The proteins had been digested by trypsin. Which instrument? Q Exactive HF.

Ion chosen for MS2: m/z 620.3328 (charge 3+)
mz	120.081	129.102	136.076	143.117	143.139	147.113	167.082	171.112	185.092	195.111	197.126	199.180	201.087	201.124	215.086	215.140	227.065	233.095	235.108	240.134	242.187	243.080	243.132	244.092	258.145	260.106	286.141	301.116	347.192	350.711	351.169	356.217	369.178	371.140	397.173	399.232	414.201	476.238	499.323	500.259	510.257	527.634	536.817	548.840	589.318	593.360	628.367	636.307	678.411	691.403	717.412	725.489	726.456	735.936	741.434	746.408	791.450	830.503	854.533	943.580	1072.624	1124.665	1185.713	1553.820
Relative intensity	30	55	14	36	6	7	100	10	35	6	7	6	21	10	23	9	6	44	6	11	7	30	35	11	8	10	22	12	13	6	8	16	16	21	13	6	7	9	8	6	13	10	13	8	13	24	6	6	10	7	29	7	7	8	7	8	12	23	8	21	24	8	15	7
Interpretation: EMQDGILELIKLEKEA (prob. 0.99)
Precursor error: +0.4 ppm
Explained intensity: 39%
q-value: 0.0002
Precursor neutral mass: 1857.977 Da
Stretches of unproven order: E1-Q3, G5-I6, K14-A16
Marked peaks: 233.095 a2, 243.080 b2-H2O, 717.412 y6, 1072.624 y9, 593.360 y10++, 830.503 y7, 286.141 int(DGI), 201.087 y2-H2O, 943.580 y8, 371.140 b3-H2O, 356.217 int(ILE), 1185.713 y10, 347.192 y3, 589.318 y5, 536.817 y9++, 301.116 int(QDG), 791.450 y14-NH3++, 678.411 y12++, 476.238 y4, 735.936 y13++, 499.323 int(KLEK), 414.201 int(QDGI)